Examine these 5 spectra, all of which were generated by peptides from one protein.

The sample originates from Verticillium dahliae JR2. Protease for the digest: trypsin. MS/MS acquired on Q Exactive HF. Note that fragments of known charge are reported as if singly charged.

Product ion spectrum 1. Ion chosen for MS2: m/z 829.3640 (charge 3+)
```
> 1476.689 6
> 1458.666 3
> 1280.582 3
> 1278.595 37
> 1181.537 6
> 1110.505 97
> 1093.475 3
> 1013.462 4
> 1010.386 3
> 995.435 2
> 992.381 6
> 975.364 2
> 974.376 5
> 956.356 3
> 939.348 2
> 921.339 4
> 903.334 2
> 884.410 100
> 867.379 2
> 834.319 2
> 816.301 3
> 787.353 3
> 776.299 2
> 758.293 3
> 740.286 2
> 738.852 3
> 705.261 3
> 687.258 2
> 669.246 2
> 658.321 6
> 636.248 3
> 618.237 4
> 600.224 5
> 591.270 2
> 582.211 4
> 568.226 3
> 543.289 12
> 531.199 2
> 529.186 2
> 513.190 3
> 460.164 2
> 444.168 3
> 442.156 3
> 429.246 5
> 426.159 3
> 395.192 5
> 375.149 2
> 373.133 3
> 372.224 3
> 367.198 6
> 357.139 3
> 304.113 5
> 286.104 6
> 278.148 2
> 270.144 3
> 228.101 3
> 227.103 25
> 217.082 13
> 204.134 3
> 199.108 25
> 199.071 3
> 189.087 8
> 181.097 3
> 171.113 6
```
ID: SESSSSASESAPTPAPEPEDNGPAGK
Estimated probability: 99%
Competing matches: n/a
Labelled peaks:
y9 884.41
y11 1110.51
y13 1278.60
int PE 227.10
int PT 199.11
b2 217.08
y6 543.29
a2 189.09
y15 1476.69
b3-18 286.10
int APTP 367.20
b11-18 992.38
int PT-28 171.11
y12 1181.54
y7 658.32
b3 304.11
int PAPE 395.19
y5 429.25
b7-18 618.24
b10-18 921.34
y10 1013.46
y4 372.22
y11-17 1093.48
b4-18 373.13
b7 636.25
b11 1010.39
y15^2+ 738.85
b2-18 199.07
int PT-18 181.10
b8-18 705.26
y8 787.35
int APT 270.14
int PEDNG 513.19
y2 204.13
y15-18 1458.67
int PEPED 568.23
y9-17 867.38
b9-18 834.32
int SASE 375.15
y10-18 995.44
b5-18 460.16
b10 939.35
y12^2+ 591.27

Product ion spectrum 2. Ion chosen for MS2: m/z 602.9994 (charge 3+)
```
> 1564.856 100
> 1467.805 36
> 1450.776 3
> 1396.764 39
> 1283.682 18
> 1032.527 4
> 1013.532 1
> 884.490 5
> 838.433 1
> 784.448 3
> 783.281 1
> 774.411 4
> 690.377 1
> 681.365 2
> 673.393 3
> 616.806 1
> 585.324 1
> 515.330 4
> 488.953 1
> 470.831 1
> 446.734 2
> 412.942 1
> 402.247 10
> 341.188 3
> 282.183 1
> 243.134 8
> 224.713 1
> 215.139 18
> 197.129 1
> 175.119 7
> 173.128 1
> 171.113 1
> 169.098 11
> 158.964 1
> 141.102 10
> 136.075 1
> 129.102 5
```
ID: LEPAINREPNASIGAVR
Estimated probability: 99%
Competing matches: n/a
Labelled peaks:
y15 1564.86
y13 1396.76
y14 1467.81
a2 215.14
y12 1283.68
int PA 169.10
int PA-28 141.10
y4 402.25
b2 243.13
y1 175.12
y9 884.49
y5 515.33
y15-17^2+ 774.41
y7 673.39
y14-17 1450.78
int PAINRE 681.37
y10 1013.53
y11^2+ 585.32
int PAI 282.18
y13-17^2+ 690.38
int IG 171.11

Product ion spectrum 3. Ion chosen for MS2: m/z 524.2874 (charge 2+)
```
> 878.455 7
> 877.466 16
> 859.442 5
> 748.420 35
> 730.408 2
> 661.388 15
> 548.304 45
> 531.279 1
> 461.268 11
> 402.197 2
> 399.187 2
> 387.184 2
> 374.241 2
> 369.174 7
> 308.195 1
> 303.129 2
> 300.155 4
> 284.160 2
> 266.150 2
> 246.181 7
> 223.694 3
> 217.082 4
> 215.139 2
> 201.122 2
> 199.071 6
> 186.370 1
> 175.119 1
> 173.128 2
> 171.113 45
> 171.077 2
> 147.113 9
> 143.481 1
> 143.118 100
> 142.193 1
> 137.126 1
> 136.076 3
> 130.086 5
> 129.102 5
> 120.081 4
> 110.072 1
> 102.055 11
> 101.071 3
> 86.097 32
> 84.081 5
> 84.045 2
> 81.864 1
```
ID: GLESISSQVK
Estimated probability: 99%
Competing matches: n/a
Labelled peaks:
a2 143.12
b2 171.11
y5 548.30
y7 748.42
imm(L/I) 86.10
y8 877.47
y6 661.39
y4 461.27
imm(E) 102.06
y1 147.11
b4-18 369.17
y2 246.18
int ES-18 199.07
y1-17 130.09
y1-18 129.10
imm(K-17) 84.08
b3 300.16
int ES 217.08
imm(Q) 101.07
int SSQV 402.20
b4 387.18
int SSQ 303.13
y7-18 730.41
y3 374.24
int SI 201.12
int SI-28 173.13
imm(E-18) 84.05
y5-17 531.28

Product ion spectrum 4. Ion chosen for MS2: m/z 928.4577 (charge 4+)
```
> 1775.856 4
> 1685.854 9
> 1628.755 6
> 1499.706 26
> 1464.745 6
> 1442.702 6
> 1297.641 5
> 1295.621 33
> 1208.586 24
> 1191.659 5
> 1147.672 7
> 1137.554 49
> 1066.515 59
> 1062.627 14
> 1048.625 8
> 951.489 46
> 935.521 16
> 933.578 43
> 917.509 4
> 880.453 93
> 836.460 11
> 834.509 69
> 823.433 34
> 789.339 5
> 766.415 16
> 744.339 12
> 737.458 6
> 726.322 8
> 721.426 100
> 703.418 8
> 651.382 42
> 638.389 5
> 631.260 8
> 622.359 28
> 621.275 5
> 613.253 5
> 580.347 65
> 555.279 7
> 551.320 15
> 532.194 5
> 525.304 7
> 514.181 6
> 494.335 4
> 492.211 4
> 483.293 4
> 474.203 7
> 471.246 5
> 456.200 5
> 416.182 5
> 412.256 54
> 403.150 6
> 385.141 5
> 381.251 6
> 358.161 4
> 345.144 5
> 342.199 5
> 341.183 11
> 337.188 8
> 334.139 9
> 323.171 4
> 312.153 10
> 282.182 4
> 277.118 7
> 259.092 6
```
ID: DVPVGSPIAVLVEEGTDVSAFEGFSAADAGGDAPAPAPK
Estimated probability: 99%
Competing matches: n/a
Labelled peaks:
y10 880.45
y6 580.35
y12 1066.52
y4 412.26
y13 1137.55
y11 951.49
y7 651.38
y9 823.43
y15 1295.62
y17 1499.71
y14 1208.59
b10 935.52
y8 766.42
int PVGSPI 551.32
b9 836.46
int PVGS 341.18
b3 312.15
int FEG 334.14
int APAP 337.19
int FE 277.12
b12 1147.67
b6 555.28
y18 1628.76
int EE 259.09
int PIAV 381.25
y16 1442.70
int LVEE 471.25
int VEE 358.16
int PIAVL 494.34
y5 483.29
int PIA 282.18
b10-18 917.51

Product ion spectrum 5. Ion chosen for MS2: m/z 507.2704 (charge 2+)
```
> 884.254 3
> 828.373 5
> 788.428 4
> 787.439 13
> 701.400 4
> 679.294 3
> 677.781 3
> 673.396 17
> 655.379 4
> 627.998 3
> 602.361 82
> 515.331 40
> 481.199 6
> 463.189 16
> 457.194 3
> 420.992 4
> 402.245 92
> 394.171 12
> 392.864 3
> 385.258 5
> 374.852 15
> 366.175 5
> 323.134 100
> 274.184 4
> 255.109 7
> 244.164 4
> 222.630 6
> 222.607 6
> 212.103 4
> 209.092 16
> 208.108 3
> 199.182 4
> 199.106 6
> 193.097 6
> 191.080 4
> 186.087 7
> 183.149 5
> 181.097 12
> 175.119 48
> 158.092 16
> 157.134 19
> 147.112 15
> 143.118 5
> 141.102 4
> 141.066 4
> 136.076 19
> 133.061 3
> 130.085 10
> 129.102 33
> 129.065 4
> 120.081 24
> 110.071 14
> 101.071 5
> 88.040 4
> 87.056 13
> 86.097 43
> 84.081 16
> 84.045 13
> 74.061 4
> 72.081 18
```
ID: EPNASIGAVR
Estimated probability: 99%
Competing matches: n/a
Labelled peaks:
b3-18 323.13
y4 402.25
y6 602.36
y1 175.12
imm(L/I) 86.10
y5 515.33
imm(V) 72.08
y7 673.40
b2-18 209.09
y1-17 158.09
imm(E-18) 84.05
imm(N) 87.06
y8 787.44
b4-18 394.17
int NA 186.09
b5-18 481.20
a2 199.11
int GA-28 101.07
y2 274.18
int GA 129.07
int PN 212.10
y7-18 655.38

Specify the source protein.
Acetyltransferase component of pyruvate dehydrogenase complex (BJF96_g5500, A0A366Q4P0).

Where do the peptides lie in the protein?
DVPVGSPIAVLVEEGTDVSAFEGFSAADAGGDAPAPAPK (98-136), SESSSSASESAPTPAPEPEDNGPAGK (141-166), LEPAINREPNASIGAVR (167-183), EPNASIGAVR (174-183), GLESISSQVK (340-349).

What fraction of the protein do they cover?
Coverage = 92/458 residues = 20%.